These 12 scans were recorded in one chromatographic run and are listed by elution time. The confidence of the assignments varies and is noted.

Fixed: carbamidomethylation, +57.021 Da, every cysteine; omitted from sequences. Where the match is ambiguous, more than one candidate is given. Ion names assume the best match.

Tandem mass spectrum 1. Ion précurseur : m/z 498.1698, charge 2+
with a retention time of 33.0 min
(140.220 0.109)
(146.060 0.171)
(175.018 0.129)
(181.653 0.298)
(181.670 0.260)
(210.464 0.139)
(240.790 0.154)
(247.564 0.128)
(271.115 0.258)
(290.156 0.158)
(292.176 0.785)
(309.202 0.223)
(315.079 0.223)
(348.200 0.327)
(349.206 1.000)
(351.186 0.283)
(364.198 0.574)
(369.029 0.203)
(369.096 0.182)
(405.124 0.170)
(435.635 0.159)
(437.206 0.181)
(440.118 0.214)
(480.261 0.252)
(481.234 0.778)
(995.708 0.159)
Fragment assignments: -
Proposed sequence: not identified

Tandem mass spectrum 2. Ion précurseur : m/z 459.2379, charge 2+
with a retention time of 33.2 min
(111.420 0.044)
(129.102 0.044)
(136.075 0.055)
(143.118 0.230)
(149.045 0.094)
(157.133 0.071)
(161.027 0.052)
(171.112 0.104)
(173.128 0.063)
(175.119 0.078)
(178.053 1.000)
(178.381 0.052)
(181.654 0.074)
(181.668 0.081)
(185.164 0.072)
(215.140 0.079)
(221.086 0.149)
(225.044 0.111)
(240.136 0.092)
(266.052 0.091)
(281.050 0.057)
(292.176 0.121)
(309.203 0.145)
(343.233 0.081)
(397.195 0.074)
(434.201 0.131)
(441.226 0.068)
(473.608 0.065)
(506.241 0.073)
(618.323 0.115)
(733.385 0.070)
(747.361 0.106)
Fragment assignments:
143.118 a2
171.112 b2
175.119 y1
434.201 y4
618.323 y6
747.361 y7
Proposed sequence: AVELAGSDR
Estimated confidence: moderate
Other candidates: none close

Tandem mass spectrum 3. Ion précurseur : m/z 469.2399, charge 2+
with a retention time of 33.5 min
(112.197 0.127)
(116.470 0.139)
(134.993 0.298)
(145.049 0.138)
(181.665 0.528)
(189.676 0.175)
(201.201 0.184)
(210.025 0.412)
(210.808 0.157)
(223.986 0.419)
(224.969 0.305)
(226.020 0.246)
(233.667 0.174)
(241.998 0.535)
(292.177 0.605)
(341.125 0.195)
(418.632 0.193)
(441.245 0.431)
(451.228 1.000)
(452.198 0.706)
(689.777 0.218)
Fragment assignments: -
Proposed sequence: unknown

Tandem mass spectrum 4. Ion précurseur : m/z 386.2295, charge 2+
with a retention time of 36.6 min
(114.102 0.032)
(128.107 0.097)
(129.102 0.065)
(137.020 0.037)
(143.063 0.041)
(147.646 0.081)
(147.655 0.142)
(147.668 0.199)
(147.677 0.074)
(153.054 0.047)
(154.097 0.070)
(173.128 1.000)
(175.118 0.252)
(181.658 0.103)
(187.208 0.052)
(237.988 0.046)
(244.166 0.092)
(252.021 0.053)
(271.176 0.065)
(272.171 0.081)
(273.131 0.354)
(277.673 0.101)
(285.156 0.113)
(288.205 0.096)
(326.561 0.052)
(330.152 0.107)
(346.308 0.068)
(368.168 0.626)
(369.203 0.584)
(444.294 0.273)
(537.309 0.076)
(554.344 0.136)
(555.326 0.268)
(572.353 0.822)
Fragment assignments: -
Proposed sequence: no confident match

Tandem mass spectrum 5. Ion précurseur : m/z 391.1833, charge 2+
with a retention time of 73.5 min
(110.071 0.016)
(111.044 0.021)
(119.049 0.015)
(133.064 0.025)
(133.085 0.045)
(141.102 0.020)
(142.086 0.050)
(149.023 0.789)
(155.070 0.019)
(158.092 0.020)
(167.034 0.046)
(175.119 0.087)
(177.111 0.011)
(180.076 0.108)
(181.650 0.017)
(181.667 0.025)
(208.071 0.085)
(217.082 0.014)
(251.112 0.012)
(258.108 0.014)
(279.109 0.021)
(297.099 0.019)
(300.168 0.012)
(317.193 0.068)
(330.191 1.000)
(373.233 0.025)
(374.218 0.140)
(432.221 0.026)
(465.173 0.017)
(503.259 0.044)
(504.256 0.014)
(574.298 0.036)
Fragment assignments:
110.071 immonium H
158.092 y1-NH3
175.119 y1
432.221 y4
Proposed sequence: HPDAADR
Estimated confidence: very low
Other candidates: none close

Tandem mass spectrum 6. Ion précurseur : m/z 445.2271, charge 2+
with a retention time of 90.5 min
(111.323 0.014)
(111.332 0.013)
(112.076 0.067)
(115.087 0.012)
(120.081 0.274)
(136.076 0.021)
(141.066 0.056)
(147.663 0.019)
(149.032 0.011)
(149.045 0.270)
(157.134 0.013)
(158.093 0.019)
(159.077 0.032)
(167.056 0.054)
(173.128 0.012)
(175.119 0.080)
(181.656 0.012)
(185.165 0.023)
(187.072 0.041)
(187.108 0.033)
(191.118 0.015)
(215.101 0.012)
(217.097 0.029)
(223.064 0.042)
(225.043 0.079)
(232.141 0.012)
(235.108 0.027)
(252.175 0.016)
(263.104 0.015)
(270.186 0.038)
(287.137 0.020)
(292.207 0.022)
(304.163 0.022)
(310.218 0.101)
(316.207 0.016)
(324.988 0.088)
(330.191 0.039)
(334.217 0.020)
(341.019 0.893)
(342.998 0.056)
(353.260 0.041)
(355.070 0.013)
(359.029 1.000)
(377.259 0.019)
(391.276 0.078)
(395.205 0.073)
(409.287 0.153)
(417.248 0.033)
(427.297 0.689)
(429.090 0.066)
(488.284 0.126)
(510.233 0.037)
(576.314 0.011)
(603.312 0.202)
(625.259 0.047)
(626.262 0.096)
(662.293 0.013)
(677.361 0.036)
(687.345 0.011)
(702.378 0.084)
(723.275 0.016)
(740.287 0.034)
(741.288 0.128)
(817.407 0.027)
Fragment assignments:
158.093 y1-NH3
159.077 a2
175.119 y1
187.072 b2
287.137 y2-NH3
304.163 y2
417.248 y3
488.284 y4
603.312 y5
702.378 y6
817.407 y7
Proposed sequence: ADVDAIER picked at isotope +1
Estimated confidence: high
Other candidates: none close
Chemical formula: C36H61N11O15
Probable co-eluting peptide: FDDDYGR, 2+, precursor 444.18. Ions: y2 232.141, b2 263.104, y3 395.205, y4 510.233, y5 625.259, y6 740.287

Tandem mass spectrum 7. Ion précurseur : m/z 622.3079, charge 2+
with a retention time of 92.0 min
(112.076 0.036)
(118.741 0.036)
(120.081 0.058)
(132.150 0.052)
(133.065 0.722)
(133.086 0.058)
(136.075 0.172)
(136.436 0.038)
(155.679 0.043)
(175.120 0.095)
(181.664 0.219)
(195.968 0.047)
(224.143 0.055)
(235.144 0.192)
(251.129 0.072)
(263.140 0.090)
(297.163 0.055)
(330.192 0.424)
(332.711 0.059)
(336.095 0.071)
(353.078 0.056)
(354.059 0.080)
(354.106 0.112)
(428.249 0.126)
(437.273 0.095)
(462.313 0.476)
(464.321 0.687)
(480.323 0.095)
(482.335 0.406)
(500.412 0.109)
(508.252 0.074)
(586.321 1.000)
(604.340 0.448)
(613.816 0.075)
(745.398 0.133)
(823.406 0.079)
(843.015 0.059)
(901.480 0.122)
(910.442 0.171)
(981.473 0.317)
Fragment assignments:
136.075 immonium Y
175.120 y1
235.144 a2
263.140 b2
823.406 y8
910.442 y9
981.473 y10
Proposed sequence: YVASNAAYSAAR
Estimated confidence: moderate
Other candidates: none close

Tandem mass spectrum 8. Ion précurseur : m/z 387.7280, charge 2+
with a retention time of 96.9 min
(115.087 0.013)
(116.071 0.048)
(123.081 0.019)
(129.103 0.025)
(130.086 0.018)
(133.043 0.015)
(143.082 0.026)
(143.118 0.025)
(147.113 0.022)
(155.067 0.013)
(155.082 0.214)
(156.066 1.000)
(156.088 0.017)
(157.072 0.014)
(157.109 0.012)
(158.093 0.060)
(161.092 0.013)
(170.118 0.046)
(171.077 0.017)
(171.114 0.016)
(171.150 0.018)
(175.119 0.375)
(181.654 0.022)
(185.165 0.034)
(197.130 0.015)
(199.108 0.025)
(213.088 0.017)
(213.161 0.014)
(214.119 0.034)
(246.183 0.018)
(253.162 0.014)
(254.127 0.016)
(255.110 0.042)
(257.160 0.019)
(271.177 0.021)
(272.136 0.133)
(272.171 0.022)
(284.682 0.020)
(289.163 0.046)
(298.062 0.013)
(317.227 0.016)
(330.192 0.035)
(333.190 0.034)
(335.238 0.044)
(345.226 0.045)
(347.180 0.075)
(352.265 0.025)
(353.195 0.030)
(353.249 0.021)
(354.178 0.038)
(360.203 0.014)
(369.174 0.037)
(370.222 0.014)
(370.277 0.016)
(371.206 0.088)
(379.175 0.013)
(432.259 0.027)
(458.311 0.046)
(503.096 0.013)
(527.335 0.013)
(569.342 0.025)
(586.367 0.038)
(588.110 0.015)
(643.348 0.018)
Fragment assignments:
157.109 y1-H2O
158.093 y1-NH3
161.092 a2
171.077 b2-H2O
175.119 y1
257.160 y2-NH3
345.226 y3
458.311 y4
569.342 y5-NH3
586.367 y5
Proposed sequence: STQIAVR
Estimated confidence: moderate
Other candidates: none close

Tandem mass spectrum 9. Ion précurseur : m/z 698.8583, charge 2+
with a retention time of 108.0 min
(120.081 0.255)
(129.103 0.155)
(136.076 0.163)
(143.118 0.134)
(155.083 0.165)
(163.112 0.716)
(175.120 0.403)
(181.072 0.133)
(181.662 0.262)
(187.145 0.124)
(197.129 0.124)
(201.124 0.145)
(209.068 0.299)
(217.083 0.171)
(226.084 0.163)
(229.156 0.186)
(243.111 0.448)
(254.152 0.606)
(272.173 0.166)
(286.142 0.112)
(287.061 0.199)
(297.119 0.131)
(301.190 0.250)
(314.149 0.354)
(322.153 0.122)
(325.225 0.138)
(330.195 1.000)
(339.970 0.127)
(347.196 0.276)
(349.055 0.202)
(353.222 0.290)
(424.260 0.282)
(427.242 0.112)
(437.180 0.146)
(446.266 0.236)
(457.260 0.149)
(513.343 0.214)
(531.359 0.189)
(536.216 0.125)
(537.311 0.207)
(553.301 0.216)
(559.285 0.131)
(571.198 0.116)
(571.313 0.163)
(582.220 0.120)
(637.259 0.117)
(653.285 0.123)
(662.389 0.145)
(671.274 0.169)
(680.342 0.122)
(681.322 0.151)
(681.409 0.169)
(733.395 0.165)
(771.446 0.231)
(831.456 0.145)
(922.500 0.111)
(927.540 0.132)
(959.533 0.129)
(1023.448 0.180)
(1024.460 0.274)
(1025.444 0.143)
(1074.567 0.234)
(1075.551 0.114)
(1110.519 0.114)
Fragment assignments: -
Proposed sequence: none found

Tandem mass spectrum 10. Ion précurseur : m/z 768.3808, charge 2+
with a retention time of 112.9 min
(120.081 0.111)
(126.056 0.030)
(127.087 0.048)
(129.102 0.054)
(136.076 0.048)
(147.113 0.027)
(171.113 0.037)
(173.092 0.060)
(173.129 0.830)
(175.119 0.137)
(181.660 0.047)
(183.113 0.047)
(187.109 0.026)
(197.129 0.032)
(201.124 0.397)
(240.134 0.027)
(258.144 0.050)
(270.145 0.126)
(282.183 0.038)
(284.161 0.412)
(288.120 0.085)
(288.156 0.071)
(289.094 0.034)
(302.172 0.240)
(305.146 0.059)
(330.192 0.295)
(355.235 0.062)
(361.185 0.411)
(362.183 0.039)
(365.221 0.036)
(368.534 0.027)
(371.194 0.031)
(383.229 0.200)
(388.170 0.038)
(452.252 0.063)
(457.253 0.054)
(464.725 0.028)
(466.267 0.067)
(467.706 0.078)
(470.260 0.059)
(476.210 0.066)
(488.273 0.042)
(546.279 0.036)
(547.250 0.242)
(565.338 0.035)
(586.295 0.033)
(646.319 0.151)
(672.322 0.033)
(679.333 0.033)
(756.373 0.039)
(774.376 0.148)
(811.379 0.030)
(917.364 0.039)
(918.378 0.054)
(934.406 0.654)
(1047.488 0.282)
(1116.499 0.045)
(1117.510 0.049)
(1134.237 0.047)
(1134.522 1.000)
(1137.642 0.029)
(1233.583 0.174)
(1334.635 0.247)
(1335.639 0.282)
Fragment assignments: -
Proposed sequence: unassigned
A peptide near this m/z would explain some peaks: TVTVSICQVADGER, 2+, precursor 767.88. Ions: y1 175.119, b2 201.124, b3 302.172, y3 361.185, y4 476.210, b5 488.273, y5 547.250, y6 646.319, y7 774.376, y8 934.406, y9 1047.488, y10 1134.522, y11 1233.583, y12 1334.635

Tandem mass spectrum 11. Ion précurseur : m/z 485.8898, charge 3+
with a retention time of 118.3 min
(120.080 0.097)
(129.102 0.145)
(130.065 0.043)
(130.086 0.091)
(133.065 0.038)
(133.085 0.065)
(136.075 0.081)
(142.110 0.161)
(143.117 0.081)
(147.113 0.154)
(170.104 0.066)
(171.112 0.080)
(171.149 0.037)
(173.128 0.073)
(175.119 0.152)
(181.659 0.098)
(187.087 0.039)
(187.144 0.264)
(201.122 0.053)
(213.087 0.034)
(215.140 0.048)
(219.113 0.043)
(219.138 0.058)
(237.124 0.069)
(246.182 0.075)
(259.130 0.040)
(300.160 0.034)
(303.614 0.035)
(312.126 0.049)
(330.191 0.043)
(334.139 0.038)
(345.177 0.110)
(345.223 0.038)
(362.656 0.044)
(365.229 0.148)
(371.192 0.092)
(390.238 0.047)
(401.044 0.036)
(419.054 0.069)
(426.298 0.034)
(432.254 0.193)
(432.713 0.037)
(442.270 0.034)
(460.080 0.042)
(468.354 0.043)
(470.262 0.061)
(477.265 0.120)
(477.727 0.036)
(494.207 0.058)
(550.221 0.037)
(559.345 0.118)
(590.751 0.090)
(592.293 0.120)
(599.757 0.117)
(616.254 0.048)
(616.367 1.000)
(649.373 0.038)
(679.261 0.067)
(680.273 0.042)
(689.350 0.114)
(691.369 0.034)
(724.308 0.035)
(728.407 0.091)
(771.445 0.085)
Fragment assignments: -
Proposed sequence: not identified

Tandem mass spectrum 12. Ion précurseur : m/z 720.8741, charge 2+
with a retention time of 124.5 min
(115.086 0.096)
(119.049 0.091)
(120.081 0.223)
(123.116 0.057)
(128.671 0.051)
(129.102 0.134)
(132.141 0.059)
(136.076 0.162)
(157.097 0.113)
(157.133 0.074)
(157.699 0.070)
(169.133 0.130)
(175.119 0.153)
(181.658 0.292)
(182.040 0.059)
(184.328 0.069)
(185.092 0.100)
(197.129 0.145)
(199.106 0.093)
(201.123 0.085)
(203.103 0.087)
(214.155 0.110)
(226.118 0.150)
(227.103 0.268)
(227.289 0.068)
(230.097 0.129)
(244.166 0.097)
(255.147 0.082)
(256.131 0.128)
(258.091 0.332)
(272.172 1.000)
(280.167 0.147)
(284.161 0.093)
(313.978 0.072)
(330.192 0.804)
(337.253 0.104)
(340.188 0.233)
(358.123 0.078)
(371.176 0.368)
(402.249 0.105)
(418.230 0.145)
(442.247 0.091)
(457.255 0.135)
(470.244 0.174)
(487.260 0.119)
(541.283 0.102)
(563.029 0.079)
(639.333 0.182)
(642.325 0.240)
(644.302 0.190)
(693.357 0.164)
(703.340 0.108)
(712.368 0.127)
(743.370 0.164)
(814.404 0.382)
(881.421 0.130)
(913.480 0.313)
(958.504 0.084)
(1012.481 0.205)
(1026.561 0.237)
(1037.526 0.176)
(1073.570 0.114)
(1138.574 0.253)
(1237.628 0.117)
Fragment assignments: -
Proposed sequence: unknown
A peptide near this m/z would explain some peaks: GVPCLVAVEQDPR, 2+, precursor 720.37. Ions: b2 157.097, y1 175.119, y2 272.172, y5 644.302, y6 743.370, y7 814.404, y8 913.480, y9 1026.561

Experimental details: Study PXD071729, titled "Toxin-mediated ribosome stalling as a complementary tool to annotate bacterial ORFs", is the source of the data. Organism of origin: Mycobacterium tuberculosis H37Rv. Digestion of the proteins employed trypsin. Acquisition instrument: Orbitrap Eclipse.